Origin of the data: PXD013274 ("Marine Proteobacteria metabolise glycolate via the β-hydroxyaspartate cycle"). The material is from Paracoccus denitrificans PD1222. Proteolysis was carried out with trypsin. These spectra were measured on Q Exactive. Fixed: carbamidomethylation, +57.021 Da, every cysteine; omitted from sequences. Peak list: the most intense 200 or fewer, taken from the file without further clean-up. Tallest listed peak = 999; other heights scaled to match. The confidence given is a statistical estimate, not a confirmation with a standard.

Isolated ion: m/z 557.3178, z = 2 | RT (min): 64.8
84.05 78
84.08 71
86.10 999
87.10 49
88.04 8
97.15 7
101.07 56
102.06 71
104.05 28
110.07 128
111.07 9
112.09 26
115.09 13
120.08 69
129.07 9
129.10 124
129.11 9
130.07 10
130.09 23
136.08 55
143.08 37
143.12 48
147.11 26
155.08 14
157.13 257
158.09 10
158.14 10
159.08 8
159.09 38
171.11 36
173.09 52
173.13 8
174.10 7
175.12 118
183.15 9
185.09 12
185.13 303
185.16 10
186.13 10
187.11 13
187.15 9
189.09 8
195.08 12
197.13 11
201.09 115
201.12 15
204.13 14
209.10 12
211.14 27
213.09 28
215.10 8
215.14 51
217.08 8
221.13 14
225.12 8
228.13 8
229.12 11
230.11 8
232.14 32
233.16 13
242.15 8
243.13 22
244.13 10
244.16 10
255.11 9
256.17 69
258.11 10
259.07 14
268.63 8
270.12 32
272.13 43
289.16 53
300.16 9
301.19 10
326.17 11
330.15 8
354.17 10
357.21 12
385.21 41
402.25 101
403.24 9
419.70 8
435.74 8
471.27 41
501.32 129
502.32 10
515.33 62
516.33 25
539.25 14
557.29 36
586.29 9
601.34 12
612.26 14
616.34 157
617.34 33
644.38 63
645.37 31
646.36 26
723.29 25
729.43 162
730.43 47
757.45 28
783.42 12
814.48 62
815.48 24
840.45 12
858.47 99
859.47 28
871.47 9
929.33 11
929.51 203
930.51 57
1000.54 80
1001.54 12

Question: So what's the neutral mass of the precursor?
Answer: 1112.621 Da, where the mass equals 2 times (m/z − 1.00728).

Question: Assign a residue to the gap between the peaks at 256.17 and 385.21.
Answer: With a residue mass of 129.04, glutamate (E) matches the gap of 129.04.

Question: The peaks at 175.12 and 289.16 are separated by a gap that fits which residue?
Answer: Gap: 114.04 | Match: asparagine (N) | Residue mass: 114.04

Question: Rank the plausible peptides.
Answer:
#1 LAAELDVLNR (99%)

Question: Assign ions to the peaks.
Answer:
86.10: imm(L/I)
185.13: b2
157.13: a2
929.51: y8
729.43: y6
616.34: y5
501.32: y4
175.12: y1
201.09: internal-AE
402.25: y3
858.47: y7
1000.54: y9
84.05: imm(E-H2O)
102.06: imm(E)
256.17: b3
930.51: y8 isotope
289.16: y2
173.09: internal-AE-CO
215.14: internal-EL-CO
87.10: imm(L/I) isotope
730.43: y6 isotope
272.13: y2-NH3
385.21: b4
143.08: internal-AA
617.34: y5 isotope
859.47: y7 isotope
112.09: imm(R-NH3)
243.13: internal-EL
201.12: internal-LD-CO
187.11: internal-DV-CO
115.09: internal-AA-CO
840.45: y7-H2O
357.21: a4
1001.54: y9 isotope
229.12: internal-LD
158.14: a2 isotope
186.13: b2 isotope
502.32: y4 isotope
158.09: y1-NH3
129.11: imm(R)
88.04: imm(D)
225.12: internal-EL-H2O
228.13: internal-LN
215.10: internal-DV
174.10: internal-AE-CO isotope

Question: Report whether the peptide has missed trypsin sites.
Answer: No missed sites.

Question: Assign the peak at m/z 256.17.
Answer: The peak at m/z 256.17 is b3: the first 3 residues (LAA), charge 1+.

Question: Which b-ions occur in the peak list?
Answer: b2, b3 and b4.